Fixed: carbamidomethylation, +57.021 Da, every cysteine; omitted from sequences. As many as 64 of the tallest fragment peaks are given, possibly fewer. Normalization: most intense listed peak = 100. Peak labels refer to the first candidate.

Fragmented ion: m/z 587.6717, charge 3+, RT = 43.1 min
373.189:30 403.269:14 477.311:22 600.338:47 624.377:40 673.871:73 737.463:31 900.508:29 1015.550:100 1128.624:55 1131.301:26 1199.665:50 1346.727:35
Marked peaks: y4 at 477.311 | y5 at 624.377 | y6 at 737.463 | y7 at 900.508 | y8 at 1015.550 | y9 at 1128.624 | y10 at 1199.665 | y10^2 at 600.338 | y11 at 1346.727 | y11^2 at 673.871
Top hit: TTLVFALDYLFKTTK
P(correct): 90%
Elemental formula: C85H133N17O23 | Theoretical neutral mass: 1759.9760 Da | Backbone bonds with an ion: 8 of 14 | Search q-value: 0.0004 | Order not shown by the fragments: T1-V4, K12-K15

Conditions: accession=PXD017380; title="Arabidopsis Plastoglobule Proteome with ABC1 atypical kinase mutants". The sample material stems from Arabidopsis thaliana. Sample details: strain: Col-0; time: 2.5 weeks growth; medium: soil, 16 hour photoperiod. Digestion enzyme: trypsin. Instrument: Q Exactive.